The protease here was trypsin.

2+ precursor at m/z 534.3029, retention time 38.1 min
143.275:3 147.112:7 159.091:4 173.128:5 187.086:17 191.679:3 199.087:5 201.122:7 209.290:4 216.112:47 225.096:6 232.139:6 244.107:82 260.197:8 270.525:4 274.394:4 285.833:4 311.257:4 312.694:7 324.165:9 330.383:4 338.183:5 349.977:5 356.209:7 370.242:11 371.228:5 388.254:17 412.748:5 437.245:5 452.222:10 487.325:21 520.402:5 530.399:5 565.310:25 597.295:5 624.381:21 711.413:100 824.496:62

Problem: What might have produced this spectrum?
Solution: GWISHVQLK
Reliability: secure

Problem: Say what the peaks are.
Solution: y1 at 147.112, imm. W at 159.091, internal IS-CO at 173.128, internal IS at 201.122, a2 at 216.112, internal SH at 225.096, b2 at 244.107, y2 at 260.197, y5++ at 312.694, internal SHV at 324.165, internal ISH at 338.183, y6++ at 356.209, y3-H2O at 370.242, y3-NH3 at 371.228, y3 at 388.254, y7++ at 412.748, internal SHVQ at 452.222, y4 at 487.325, y5 at 624.381, y6 at 711.413, y7 at 824.496

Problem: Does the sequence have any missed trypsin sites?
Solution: None.